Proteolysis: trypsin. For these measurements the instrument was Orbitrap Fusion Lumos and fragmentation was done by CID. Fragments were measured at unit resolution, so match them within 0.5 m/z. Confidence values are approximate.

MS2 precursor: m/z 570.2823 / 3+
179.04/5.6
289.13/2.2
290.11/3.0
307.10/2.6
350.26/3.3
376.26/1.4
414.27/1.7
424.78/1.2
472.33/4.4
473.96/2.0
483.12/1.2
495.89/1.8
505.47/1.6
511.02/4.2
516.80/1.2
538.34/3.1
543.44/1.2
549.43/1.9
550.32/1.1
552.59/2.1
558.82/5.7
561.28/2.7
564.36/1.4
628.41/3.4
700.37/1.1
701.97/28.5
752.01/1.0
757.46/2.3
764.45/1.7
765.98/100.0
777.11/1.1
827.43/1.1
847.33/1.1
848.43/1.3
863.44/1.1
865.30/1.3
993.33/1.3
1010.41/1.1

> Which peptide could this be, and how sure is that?
(+229.16)-ELVQQYHQFQC(+57.02), confident, 99%

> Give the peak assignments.
179.04 y1, 289.13 y2-H2O, 290.11 y2-NH3, 307.10 y2, 350.26 b4^2, 472.33 b2, 628.41 b8^2, 701.97 b9^2, 765.98 b10^2

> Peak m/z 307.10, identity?
Ion y2 is the peak at m/z 307.10: the last 2 residues (QC), charge 1+.

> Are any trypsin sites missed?
No site was missed.

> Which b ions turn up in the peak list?
b2, b4, b8, b9 and b10.